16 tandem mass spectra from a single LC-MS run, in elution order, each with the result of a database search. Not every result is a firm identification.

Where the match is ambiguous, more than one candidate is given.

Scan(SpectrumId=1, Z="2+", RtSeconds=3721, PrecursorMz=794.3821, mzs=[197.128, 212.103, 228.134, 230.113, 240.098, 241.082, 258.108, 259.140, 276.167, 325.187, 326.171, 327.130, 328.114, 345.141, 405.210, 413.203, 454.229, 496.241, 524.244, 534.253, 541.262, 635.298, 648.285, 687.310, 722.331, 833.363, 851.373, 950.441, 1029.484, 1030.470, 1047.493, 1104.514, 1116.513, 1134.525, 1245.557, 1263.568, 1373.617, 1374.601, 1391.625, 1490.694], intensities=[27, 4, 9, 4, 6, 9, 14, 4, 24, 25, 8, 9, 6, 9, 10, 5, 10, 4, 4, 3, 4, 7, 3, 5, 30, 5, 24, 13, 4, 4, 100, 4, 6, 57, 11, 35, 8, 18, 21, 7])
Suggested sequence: PVQESPVESTEETR
Probability correct: 99%
Competing matches: -
Calculated monoisotopic mass: 1586.7424 Da | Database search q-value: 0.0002 | Protein match: DnaK suppressor protein, putative (CT0312, Q8KFL4) | Specificity: one end was not made by the enzyme
Annotation: 197.128 (b2); 228.134 (internal VQ); 230.113 (internal QE-28); 240.098 (internal QE-18); 258.108 (internal QE); 259.140 (y2-17); 276.167 (y2); 325.187 (b3); 326.171 (internal PVE); 327.130 (internal QES-18); 345.141 (internal QES); 405.210 (y3); 413.203 (internal ESPV); 454.229 (b4); 534.253 (y4); 541.262 (b5); 635.298 (y5); 687.310 (y12-18^2); 722.331 (y6); 833.363 (y7-18); 851.373 (y7); 950.441 (y8); 1029.484 (y9-18); 1030.470 (y9-17); 1047.493 (y9); 1116.513 (y10-18); 1134.525 (y10); 1245.557 (y11-18); 1263.568 (y11); 1373.617 (y12-18); 1374.601 (y12-17); 1391.625 (y12); 1490.694 (y13)

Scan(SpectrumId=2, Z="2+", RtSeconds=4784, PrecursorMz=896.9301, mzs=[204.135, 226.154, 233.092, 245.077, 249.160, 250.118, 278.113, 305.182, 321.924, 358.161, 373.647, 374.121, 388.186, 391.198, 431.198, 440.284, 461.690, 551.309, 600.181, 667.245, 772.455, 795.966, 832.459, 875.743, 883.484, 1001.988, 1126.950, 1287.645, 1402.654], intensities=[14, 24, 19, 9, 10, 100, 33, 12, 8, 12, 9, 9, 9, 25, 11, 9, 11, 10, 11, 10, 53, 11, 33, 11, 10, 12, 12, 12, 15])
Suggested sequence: NYLDEEEQPKEITGK
Probability correct: 90%
Competing matches: -
Calculated monoisotopic mass: 1791.8527 Da | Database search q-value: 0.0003 | Protein match: Ribosome maturation factor RimP (rimP, Q8KFT3) | Specificity: one end was not made by the enzyme
Annotation: 204.135 (y2); 226.154 (internal PK); 245.077 (internal DE); 250.118 (a2); 278.113 (b2); 305.182 (y3); 358.161 (internal LDE); 374.121 (internal DEE); 391.198 (b3); 772.455 (y7); 883.484 (y8-17); 1287.645 (y11)

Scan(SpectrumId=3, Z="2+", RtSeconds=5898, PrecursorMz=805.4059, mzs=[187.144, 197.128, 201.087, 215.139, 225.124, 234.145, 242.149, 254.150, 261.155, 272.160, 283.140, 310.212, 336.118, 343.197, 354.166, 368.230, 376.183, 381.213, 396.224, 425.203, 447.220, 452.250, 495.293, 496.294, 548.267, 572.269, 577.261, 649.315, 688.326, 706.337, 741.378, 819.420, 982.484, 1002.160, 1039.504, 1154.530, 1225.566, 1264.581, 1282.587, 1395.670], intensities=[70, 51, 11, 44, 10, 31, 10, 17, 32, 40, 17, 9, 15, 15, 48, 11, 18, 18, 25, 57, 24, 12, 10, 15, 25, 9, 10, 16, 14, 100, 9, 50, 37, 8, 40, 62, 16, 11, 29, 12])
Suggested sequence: ITLGAN(deam)GYIGTTADGGK
Probability correct: 99%
Competing matches: -
Calculated monoisotopic mass: 1608.7995 Da | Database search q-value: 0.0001 | Protein match: Alpha-amylase family protein (CT0977, Q8KDR8)
Annotation: 187.144 (a2); 197.128 (b2-18); 215.139 (b2); 242.149 (internal LGA); 254.150 (internal TLG-18); 261.155 (y3); 272.160 (internal TLG); 310.212 (b3-18); 336.118 (internal N(deam)GY); 343.197 (internal TLGA); 376.183 (y4); 447.220 (y5); 548.267 (y6); 649.315 (y7); 688.326 (y8-18); 706.337 (y8); 819.420 (y9); 982.484 (y10); 1039.504 (y11); 1154.530 (y12); 1225.566 (y13); 1264.581 (y14-18); 1282.587 (y14); 1395.670 (y15)

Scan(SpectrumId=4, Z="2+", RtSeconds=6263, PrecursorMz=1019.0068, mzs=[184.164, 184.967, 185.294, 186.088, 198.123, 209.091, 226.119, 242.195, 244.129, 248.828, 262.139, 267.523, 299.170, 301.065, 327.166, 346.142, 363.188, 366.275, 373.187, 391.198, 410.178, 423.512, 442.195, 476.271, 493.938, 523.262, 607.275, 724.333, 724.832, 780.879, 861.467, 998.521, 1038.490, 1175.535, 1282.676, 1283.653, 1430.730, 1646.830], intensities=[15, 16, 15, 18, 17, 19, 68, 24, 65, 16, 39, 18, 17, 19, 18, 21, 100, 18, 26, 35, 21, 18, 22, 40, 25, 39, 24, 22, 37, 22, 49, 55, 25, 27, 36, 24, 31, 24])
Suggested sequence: DKFSEFGQVHSANIITDK at M+1
Probability correct: 99%
Competing matches: -
Calculated monoisotopic mass: 2035.0011 Da | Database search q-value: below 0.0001 | Protein match: RNA-binding protein (CT0132, Q8KG36)
Annotation: 186.088 (internal GQ); 226.119 (b2-18); 244.129 (b2); 262.139 (y2); 299.170 (internal ANI); 363.188 (y3); 373.187 (b3-18); 391.198 (b3); 410.178 (internal HSAN); 476.271 (y4); 607.275 (b5); 724.333 (b13^2); 724.832 (b13^2 iso1); 780.879 (b14^2); 861.467 (y8); 998.521 (y9); 1038.490 (b9); 1282.676 (y12)

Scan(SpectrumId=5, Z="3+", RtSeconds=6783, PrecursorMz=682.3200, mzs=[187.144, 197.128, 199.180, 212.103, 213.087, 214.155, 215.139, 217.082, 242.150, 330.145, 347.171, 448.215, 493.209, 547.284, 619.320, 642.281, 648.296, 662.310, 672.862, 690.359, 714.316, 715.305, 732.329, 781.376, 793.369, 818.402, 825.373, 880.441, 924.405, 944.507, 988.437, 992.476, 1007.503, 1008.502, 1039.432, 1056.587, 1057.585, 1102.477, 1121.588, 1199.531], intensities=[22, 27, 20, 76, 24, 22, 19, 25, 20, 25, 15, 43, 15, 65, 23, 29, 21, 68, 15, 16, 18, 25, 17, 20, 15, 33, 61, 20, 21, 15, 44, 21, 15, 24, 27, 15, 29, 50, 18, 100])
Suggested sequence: QFAAEQGLPNYYDVGTDR at M+1
Probability correct: 99%
Competing matches: -
Calculated monoisotopic mass: 2042.9334 Da | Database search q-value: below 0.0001 | Protein match: 3-isopropylmalate dehydratase, large subunit, putative (CT0614, Q8KER8)
Annotation: 212.103 (internal PN); 217.082 (internal TD); 330.145 (b3-17); 347.171 (b3); 448.215 (y4); 547.284 (y5); 648.296 (y11-17^2); 662.310 (y6); 714.316 (b7-18); 715.305 (b7-17); 732.329 (b7); 825.373 (y7); 988.437 (y8); 1102.477 (y9); 1199.531 (y10)

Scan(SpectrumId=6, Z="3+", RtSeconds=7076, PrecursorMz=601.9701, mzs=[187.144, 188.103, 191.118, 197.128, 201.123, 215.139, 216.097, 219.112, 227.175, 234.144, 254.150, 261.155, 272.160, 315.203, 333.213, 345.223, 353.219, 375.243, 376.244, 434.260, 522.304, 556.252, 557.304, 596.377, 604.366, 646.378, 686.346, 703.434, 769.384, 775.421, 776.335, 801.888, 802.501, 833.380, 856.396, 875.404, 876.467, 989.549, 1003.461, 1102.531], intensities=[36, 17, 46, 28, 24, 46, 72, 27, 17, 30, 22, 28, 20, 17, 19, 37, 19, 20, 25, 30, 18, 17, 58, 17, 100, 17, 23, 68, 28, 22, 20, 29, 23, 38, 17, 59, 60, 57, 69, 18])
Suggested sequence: SQIEAALGTVM(ox)EPDLGR at M+1
Probability correct: 90%
Competing matches: -
Calculated monoisotopic mass: 1801.8880 Da | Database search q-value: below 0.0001 | Protein match: Iron-sulfur cluster carrier protein (CT1785, Q8KBK2)
Annotation: 188.103 (a2); 216.097 (b2); 345.223 (y3); 557.304 (y5); 686.346 (y6); 769.384 (y7-64); 833.380 (y7)

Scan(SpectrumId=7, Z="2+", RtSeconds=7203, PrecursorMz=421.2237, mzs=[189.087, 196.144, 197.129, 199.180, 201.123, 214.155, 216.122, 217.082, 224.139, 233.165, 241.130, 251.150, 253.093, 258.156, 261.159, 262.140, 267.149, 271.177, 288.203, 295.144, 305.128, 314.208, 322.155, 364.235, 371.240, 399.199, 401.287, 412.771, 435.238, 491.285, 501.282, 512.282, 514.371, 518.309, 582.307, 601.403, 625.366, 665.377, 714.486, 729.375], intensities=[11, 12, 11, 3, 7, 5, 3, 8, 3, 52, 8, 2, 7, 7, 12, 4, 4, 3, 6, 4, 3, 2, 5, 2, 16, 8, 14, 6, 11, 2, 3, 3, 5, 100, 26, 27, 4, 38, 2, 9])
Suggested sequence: SELIHDK
Probability correct: 65%
Competing matches: -
Annotation: 189.087 (a2); 217.082 (b2); 262.140 (y2); 399.199 (y3); 512.282 (y4); 625.366 (y5)

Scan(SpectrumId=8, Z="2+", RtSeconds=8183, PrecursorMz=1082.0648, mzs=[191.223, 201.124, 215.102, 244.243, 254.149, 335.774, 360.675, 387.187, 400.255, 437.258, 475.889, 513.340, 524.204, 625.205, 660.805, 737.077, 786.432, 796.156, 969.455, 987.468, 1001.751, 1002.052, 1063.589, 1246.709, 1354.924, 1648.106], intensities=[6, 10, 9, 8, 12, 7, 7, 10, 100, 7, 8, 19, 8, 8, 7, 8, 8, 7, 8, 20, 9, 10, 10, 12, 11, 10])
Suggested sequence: VDISEDEKAIYLSADIPGVK at M+1
Probability correct: 90%
Competing matches: -
Calculated monoisotopic mass: 2161.1154 Da | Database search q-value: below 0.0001 | Protein match: Heat shock protein, Hsp20 family (CT1970, Q8KB28)
Annotation: 201.124 (internal IS); 215.102 (b2); 254.149 (internal PGV); 387.187 (internal LSAD); 400.255 (y4); 513.340 (y5); 786.432 (y8); 969.455 (b9-18); 987.468 (b9); 1246.709 (y12)

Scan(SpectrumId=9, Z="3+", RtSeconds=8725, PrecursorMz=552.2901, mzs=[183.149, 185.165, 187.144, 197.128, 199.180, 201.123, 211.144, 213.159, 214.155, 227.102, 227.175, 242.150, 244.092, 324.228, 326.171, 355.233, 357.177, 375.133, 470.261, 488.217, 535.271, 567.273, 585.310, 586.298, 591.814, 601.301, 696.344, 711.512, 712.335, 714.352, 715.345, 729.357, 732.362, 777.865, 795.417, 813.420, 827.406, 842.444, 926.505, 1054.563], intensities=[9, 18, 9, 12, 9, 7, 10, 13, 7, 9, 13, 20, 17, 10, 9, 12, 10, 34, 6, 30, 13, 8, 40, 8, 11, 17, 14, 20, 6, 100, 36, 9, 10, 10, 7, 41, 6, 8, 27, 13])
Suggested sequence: MDQLIQLVEAT(-h2o)QQR
Probability correct: 80%
Competing matches: -
Annotation: 185.165 (internal LV-28); 199.180 (internal LI-28); 213.159 (internal LV); 214.155 (internal QL-28); 227.175 (internal LI); 242.150 (internal QL); 244.092 (internal DQ); 355.233 (internal QLI); 357.177 (internal DQL); 375.133 (b3); 470.261 (internal DQLI); 488.217 (b4); 585.310 (y5); 601.301 (b5); 696.344 (y6-18); 712.335 (b6-17); 714.352 (y6); 729.357 (b6); 795.417 (y7-18); 813.420 (y7); 842.444 (b7); 926.505 (y8); 1054.563 (y9)

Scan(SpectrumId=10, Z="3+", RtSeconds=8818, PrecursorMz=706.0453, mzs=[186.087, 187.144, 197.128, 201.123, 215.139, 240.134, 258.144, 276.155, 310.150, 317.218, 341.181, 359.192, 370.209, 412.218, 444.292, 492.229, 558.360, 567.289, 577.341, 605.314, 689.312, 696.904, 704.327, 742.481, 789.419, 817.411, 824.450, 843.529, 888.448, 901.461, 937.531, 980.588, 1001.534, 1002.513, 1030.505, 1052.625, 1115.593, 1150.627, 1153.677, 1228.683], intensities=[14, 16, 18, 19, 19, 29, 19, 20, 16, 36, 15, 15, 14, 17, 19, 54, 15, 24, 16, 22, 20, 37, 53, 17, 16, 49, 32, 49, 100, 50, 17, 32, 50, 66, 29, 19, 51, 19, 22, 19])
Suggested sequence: KAM(ox)LEDIAILTGGT(-h2o)VISEEK
Probability correct: 35%
Competing matches: -
Annotation: 187.144 (internal LT-28); 197.128 (internal LT-18); 201.123 (internal IS); 215.139 (internal LT); 240.134 (internal GT(-h2o)V); 258.144 (y2-18); 276.155 (y2); 492.229 (y4); 605.314 (y5); 704.327 (b6); 789.419 (a7); 817.411 (b7); 824.450 (b8-64); 888.448 (b8); 901.461 (y9); 937.531 (b9-64); 1001.534 (b9); 1002.513 (y10); 1115.593 (y11); 1228.683 (y12)

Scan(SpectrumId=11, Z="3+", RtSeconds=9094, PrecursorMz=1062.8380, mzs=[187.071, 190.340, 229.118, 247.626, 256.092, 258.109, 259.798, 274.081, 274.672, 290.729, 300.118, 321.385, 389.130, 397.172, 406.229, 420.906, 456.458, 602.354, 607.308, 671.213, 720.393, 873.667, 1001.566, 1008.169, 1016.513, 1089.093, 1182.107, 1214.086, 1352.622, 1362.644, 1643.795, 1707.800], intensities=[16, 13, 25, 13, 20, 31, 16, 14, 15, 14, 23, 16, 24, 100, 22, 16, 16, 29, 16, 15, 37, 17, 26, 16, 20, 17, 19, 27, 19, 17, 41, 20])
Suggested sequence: SDIDAADAPPSDPLLPAIHYDFDM(ox)PVSATK at M+1
Probability correct: 60%
Competing matches: -
Annotation: 406.229 (y4); 602.354 (y6); 1182.107 (y22-64^2); 1214.086 (y22^2); 1707.800 (y15)

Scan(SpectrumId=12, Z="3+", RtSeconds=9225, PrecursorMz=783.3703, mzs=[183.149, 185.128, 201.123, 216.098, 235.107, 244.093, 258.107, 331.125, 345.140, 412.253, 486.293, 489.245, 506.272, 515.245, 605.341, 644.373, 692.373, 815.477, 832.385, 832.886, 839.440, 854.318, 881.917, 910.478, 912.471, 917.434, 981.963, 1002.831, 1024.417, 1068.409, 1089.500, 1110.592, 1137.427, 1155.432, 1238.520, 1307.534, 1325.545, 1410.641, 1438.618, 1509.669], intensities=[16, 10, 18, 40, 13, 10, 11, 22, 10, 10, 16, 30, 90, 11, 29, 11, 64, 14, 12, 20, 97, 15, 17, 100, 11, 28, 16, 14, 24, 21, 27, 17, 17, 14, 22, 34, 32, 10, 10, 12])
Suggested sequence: AVSQEAVSDDVDSIAFSVPSFR and a sodium ion in place of a proton (+21.982 Da), position not fixed by the fragments
Probability correct: 90%
Competing matches: -
Protein match: Phenylalanine--tRNA ligase beta subunit (pheT, Q8KEF9)
Annotation: 185.128 (internal IA); 201.123 (internal SI); 216.098 (internal SQ); 235.107 (internal FS); 258.107 (internal QE); 345.140 (internal SQE); 489.245 (y4-17); 506.272 (y4); 515.245 (b5); 605.341 (y5); 692.373 (y6); 832.385 (y15^2); 832.886 (y15^2 iso1); 839.440 (y7); 881.917 (y16^2); 910.478 (y8); 917.434 (y17^2); 981.963 (y18^2); 1024.417 (b10); 1089.500 (y20^2); 1110.592 (y10); 1238.520 (b12); 1307.534 (b13-18); 1325.545 (b13); 1410.641 (a14); 1438.618 (b14); 1509.669 (b15)

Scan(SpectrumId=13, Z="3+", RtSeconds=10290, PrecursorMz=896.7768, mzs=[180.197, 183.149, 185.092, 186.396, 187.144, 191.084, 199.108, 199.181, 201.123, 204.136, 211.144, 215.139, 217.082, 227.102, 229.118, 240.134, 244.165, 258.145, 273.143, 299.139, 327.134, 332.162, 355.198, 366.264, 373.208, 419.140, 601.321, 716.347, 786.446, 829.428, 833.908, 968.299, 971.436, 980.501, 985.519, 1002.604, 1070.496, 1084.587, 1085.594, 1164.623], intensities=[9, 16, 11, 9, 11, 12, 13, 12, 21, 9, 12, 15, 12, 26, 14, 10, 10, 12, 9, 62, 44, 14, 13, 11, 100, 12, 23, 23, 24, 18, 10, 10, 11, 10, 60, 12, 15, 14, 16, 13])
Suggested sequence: YYITSDDLVVM(ox)ASEVGVLDIDPEK at M+1
Probability correct: 90%
Competing matches: -
Calculated monoisotopic mass: 2686.2935 Da | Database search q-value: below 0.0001 | Protein match: Glutamate synthase [NADPH] large chain (gltB, Q8KFC6)
Annotation: 187.144 (internal IT-28); 199.108 (internal PE-28); 201.123 (internal DL-28); 215.139 (internal IT); 217.082 (internal SE); 227.102 (internal PE); 229.118 (internal DL); 258.145 (y2-18); 299.139 (a2); 327.134 (b2); 355.198 (y3-18); 373.208 (y3); 419.140 (internal TSDD); 601.321 (y5); 716.347 (y6); 829.428 (y7); 971.436 (b8); 985.519 (y9); 1070.496 (b9); 1084.587 (y10); 1085.594 (y10 iso1)

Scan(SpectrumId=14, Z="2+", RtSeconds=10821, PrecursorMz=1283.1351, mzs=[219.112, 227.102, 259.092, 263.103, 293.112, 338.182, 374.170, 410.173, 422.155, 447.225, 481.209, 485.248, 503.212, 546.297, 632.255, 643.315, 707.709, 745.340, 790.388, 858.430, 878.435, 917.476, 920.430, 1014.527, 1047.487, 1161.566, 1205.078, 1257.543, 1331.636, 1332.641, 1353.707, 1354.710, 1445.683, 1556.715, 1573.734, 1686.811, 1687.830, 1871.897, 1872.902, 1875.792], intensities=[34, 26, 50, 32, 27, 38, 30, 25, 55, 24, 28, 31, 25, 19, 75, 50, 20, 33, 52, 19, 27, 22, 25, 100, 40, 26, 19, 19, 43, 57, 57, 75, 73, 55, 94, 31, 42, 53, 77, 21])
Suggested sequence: FAIDFVNAIQNGNIQEFSAFYR at M+1
Probability correct: 99%
Competing matches: -
Calculated monoisotopic mass: 2563.2496 Da | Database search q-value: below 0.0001 | Protein match: Chromosomal replication initiator protein DnaA (dnaA, Q8KGG6)
Annotation: 219.112 (b2); 338.182 (y2); 447.225 (b4); 485.248 (y3); 643.315 (y5); 790.388 (y6); 878.435 (b8); 1047.487 (y8); 1331.636 (y11); 1332.641 (y11 iso1); 1445.683 (y12); 1556.715 (y13-17); 1573.734 (y13); 1686.811 (y14); 1871.897 (y16); 1872.902 (y16 iso1)

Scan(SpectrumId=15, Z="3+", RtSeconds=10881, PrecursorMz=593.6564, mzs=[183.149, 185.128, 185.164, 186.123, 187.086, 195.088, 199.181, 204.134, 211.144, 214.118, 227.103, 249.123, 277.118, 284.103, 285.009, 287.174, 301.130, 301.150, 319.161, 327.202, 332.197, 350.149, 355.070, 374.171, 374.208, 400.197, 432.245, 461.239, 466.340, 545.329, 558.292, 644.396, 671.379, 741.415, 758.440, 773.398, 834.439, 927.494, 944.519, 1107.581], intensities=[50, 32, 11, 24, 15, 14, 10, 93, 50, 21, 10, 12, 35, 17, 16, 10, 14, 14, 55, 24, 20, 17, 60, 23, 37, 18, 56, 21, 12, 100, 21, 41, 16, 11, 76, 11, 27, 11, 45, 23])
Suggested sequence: LAFEPLYWNVLLDGK at M+1
Probability correct: 99%
Competing matches: -
Calculated monoisotopic mass: 1776.9451 Da | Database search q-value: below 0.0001 | Protein match: Sulfide dehydrogenase, flavoprotein subunit, putative (CT1025, Q8KDM1)
Annotation: 183.149 (internal PL-28); 185.128 (b2); 186.123 (y2-18); 204.134 (y2); 211.144 (internal PL); 214.118 (internal NV); 227.103 (internal EP); 249.123 (internal FE-28); 277.118 (internal FE); 301.130 (internal WN); 301.150 (y3-18); 319.161 (y3); 327.202 (internal NVL); 332.197 (b3); 350.149 (internal YW); 374.171 (internal FEP); 374.208 (internal PLY); 400.197 (internal WNV); 432.245 (y4); 461.239 (b4); 545.329 (y5); 558.292 (b5); 644.396 (y6); 671.379 (b6); 741.415 (y7-17); 758.440 (y7); 773.398 (internal PLYWNV); 834.439 (b7); 927.494 (y8-17); 944.519 (y8); 1107.581 (y9)

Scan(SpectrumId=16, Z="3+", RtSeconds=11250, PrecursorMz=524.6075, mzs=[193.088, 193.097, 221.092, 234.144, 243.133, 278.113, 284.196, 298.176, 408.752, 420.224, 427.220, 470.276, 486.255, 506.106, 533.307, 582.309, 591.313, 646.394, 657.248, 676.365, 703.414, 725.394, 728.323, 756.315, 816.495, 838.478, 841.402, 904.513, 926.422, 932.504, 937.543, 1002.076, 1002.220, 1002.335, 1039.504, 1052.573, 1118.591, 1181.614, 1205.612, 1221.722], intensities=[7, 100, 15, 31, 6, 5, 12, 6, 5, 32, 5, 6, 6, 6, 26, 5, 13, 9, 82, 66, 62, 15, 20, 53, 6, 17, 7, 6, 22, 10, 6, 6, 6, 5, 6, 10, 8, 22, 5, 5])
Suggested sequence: GYGIEDVIGLLWSK, carrying a sodium ion in place of a proton (+21.982 Da) at an undetermined site
Probability correct: 90%
Competing matches: -
Protein match: Citrate lyase, subunit2 (CT1088, Q8KDG2)
Annotation: 193.097 (a2); 221.092 (b2); 234.144 (y2); 243.133 (internal IE); 278.113 (b3); 284.196 (internal IGL); 408.752 (y7^2); 420.224 (y3); 470.276 (internal GLLW); 533.307 (y4); 582.309 (y10-18^2); 591.313 (y10^2); 646.394 (y5); 657.248 (b6); 676.365 (y12^2); 703.414 (y6); 728.323 (a7); 756.315 (b7); 816.495 (y7); 926.422 (b9); 1039.504 (b10); 1052.573 (y9); 1181.614 (y10)

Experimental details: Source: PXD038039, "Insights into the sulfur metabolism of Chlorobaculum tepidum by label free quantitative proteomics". Sample species: Chlorobaculum tepidum TLS. Recorded for this sample: material: whole cell lysate; time: 20 hours post incubation. Enzymatic digestion was performed using trypsin. Dissociation method: HCD.